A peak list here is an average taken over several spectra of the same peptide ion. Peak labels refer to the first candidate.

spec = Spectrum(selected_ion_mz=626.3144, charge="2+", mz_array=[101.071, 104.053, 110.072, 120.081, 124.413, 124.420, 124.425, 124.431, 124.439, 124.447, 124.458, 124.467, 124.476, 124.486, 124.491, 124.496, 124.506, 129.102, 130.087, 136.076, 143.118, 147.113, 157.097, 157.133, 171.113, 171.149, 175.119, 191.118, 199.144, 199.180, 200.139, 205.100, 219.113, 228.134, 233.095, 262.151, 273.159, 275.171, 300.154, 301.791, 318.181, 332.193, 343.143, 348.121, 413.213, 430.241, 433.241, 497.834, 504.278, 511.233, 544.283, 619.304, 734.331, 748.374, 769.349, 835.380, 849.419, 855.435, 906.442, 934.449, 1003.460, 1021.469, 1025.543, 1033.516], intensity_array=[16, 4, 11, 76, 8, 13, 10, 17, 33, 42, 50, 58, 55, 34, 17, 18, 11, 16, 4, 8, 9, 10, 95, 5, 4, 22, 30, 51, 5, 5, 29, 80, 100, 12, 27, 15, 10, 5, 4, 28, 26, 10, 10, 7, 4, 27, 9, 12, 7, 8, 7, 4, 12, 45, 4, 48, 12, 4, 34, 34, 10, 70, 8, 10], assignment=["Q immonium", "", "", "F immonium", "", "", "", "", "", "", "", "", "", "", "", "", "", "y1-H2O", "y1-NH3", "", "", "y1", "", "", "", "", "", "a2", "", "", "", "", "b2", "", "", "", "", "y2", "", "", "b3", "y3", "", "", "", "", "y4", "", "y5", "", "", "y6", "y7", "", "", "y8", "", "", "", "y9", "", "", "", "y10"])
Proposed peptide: FAVVTDDATGQK - almost certain
Modifications: none | Explained intensity: 30% | Cleavages seen: 10 of 11 | Organism: Escherichia coli

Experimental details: The analysed material came from Escherichia coli. The technique used to fragment the peptides was HCD.